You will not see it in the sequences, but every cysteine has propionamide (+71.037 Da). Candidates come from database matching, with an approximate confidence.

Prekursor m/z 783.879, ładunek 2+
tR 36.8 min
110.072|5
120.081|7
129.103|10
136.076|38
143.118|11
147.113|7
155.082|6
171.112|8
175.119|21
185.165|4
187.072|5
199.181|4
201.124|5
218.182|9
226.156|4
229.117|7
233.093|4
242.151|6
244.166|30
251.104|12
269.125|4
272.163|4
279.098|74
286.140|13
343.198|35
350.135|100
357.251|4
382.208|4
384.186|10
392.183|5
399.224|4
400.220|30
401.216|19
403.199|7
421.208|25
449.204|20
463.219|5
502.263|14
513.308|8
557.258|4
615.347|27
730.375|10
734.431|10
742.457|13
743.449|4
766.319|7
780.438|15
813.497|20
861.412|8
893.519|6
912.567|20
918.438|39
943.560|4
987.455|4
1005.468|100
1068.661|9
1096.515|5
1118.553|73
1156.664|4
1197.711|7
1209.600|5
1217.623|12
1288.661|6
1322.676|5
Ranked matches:
1) YDAVISGMDITPER: 0.99
Modifications: none
Share of listed intensity explained: 66%
Bond coverage: 11 of 13
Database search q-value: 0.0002
Stretches of unproven order: Y1-D2, P12-E13
Labelled peaks:
136.076  Imm-Y
143.118  internal-AV-CO
171.112  internal-AV
175.119  y1
187.072  internal-DA
201.124  internal-IS
229.117  internal-DI
251.104  a2
279.098  b2
286.140  internal-DAV
350.135  b3
384.186  y3-NH3
399.224  internal-DAVI
401.216  y3
421.208  a4
449.204  b4
502.263  y4
615.347  y5
730.375  y6
861.412  y7
918.438  y8
987.455  y9-H2O
1005.468  y9
1118.553  y10
1217.623  y11
1288.661  y12

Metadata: Protease: trypsin. The spectra were recorded on Q Exactive.